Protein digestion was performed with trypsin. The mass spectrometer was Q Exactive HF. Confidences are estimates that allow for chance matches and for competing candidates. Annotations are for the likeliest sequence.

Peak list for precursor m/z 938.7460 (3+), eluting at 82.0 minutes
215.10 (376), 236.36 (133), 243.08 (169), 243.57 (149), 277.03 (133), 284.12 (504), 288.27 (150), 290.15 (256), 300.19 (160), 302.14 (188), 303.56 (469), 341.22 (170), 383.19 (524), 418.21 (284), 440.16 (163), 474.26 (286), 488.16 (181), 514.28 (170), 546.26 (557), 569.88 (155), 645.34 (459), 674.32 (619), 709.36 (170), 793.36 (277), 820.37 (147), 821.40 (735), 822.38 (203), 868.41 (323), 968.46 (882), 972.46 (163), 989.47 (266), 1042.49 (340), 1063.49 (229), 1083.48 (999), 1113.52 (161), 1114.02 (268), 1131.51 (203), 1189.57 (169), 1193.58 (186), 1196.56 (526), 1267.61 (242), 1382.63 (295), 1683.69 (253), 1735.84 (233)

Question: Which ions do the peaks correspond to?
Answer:
290.15	y2 +DR
418.21	y3 +Q
546.26	y4 +Q
674.32	y5 +Q
821.40	y6 +F
968.46	y7 +F
1083.48	y8 +D
1196.56	y9 +L
1267.61	y10 +A
1382.63	y11 +D
215.10	b2 +DV
302.14	b3 +S
514.28	b5 +VL
1131.51	b11
284.12	b3-H2O
383.19	b4-H2O
1113.52	b11-H2O
300.19	internal SVL

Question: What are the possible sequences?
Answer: DVSVLDTDSQAGDEDALDFFQQQDR, probability 99%

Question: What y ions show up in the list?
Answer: y2, y3, y4, y5, y6, y7, y8, y9, y10 and y11.

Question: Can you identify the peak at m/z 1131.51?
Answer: It is b11 at m/z 1131.51: the first 11 residues (DVSVLDTDSQA), charge 1+.

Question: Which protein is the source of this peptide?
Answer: HCLS1-binding protein 3 (HS1BP3, A0A3Q1NI16), residues 169 to 193.

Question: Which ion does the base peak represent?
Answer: Assignment for m/z 1083.48: y8, i.e. the last 8 residues (DFFQQQDR), charge 1+.